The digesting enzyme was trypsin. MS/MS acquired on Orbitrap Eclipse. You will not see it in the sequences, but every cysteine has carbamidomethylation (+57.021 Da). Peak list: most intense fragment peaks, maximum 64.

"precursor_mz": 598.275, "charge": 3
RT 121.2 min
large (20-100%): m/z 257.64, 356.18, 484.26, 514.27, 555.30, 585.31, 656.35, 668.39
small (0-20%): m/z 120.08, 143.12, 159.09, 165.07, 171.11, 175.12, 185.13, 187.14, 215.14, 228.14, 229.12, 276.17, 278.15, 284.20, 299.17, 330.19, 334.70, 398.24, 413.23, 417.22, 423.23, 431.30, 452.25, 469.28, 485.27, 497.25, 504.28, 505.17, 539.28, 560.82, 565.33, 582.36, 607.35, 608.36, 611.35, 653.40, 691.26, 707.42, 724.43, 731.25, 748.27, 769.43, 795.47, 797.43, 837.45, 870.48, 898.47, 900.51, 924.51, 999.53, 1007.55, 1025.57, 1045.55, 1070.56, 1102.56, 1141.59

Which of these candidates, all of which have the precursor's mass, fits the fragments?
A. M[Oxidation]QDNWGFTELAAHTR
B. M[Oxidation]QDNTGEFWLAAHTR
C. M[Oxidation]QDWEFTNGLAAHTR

A, namely M[Oxidation]QDNWGFTELAAHTR. b and y ions that find a matching peak: 15 for A, 9 for B and 8 for C.

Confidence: very strong
Ion assignments: {"120.08": "Imm-F", "159.09": "Imm-W", "175.12": "y(1)", "185.13": "int(LA)", "276.17": "y(2)", "278.15": "y(5)²⁺", "334.70": "y(6)²⁺", "413.23": "y(3)", "484.26": "y(4)", "505.17": "b(4)", "514.27": "y(9)-H2O²⁺", "555.30": "y(5)", "668.39": "y(6)", "691.26": "b(5)", "731.25": "b(6)-NH3", "748.27": "b(6)", "797.43": "y(7)", "898.47": "y(8)", "1045.55": "y(9)", "1102.56": "y(10)"}
Another precursor seems to contribute: AVLNAIAAAETLAAPGANR (3+), giving b(2) 171.11, b(3) 284.20, b(4) 398.24, y(4) 417.22, b(5) 469.28, b(6) 582.36, y(6) 585.31, b(7) 653.40, y(7) 656.35, b(8) 724.43, y(8) 769.43, b(9) 795.47, y(9) 870.48, b(10) 924.51, y(10) 999.53, b(11) 1025.57, y(11) 1070.56, y(12) 1141.59